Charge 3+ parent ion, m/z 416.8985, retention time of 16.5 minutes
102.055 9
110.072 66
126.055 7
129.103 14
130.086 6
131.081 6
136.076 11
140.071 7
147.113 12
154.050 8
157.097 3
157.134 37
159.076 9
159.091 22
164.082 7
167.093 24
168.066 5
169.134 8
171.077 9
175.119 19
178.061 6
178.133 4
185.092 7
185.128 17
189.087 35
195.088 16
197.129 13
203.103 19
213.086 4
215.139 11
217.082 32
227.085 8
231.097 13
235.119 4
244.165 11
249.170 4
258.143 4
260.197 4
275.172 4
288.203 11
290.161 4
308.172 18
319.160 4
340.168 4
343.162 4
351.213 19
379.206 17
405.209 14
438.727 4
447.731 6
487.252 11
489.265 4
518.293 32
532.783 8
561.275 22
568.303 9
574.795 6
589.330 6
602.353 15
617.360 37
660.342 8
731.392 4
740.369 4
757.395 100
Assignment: IALGHPVGASGNR
Posterior probability: 0.99
Precursor error: +0.2 ppm | Matched intensity: 38%
Peaks accounted for:
y8: 757.40
H immonium: 110.07
a2: 157.13
y6: 561.28
y1: 175.12
int LGH: 308.17
y12+++: 379.21
b2: 185.13
y12++: 568.30
y7: 660.34
y11++: 532.78
y9++: 447.73
y8-NH3: 740.37
y9-H2O++: 438.73

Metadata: The protease here was trypsin. The measurements used Q Exactive HF as the mass spectrometer and HCD for fragmentation.